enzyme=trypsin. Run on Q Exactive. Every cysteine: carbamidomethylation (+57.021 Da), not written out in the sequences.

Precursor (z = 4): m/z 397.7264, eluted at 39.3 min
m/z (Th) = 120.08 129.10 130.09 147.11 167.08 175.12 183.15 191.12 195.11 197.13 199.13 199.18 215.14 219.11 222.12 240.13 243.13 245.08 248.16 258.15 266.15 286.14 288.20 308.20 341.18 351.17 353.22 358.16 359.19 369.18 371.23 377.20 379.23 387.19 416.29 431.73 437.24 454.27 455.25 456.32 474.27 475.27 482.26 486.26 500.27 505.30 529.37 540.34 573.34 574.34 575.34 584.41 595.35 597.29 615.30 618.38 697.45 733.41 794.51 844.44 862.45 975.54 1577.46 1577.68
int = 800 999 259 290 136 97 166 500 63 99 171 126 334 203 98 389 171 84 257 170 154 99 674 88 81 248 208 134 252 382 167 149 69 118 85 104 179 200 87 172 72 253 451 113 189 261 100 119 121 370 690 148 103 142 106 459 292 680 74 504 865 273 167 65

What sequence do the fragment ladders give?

The 4+ precursor at m/z 397.7264 corresponds to a neutral mass of 1586.876 Da.

y series read C-terminus first; origin at water plus a proton (19.018):
y1 147.11: +128.09 = K
y2 248.16: +101.05 = T
y3 377.20: +129.04 = E
y4 505.30: +128.10 = K
y5 618.38: +113.08 = L/I
y6 733.41: +115.03 = D
y7 862.45: +129.04 = E
y8 975.54: +113.09 = L/I
What remains between the final y ion and the whole peptide (MH+)? 612.34 = unidentified residues

For the b series, read from the N-terminus and start from a proton (1.007):
b2 258.15: +257.14 = a gap consistent with E + K, or R + T
b3 387.19: +129.04 = E
b4 500.27: +113.08 = L/I

Given the precursor mass, the b ion at 500.27 and the y ion at 975.54 break bonds that are 113.08 apart: L/I

These steps get as far as <257.14>ELLLEDLKETK, leaving the gaps open. L is written for L/I.

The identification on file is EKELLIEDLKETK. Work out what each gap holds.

Gap 257.14 -> EK (257.138)
Whole peptide: calculated 1586.877 Da, measured 1586.876.

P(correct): 99%
Ions assigned:
m/z 129.10: y(1)-H2O
m/z 130.09: y(1)-NH3
m/z 147.11: y(1)
m/z 240.13: b(2)-H2O
m/z 248.16: y(2)
m/z 258.15: b(2)
m/z 353.22: KEL-H2O internal
m/z 358.16: IED internal
m/z 359.19: a(3)
m/z 369.18: b(3)-H2O
m/z 371.23: KEL internal
m/z 377.20: y(3)
m/z 387.19: b(3)
m/z 431.73: y(7)^2
m/z 482.26: b(4)-H2O
m/z 486.26: EDLK internal
m/z 500.27: b(4)
m/z 505.30: y(4)
m/z 595.35: b(5)-H2O
m/z 618.38: y(5)
m/z 733.41: y(6)
m/z 844.44: y(7)-H2O
m/z 862.45: y(7)
m/z 975.54: y(8)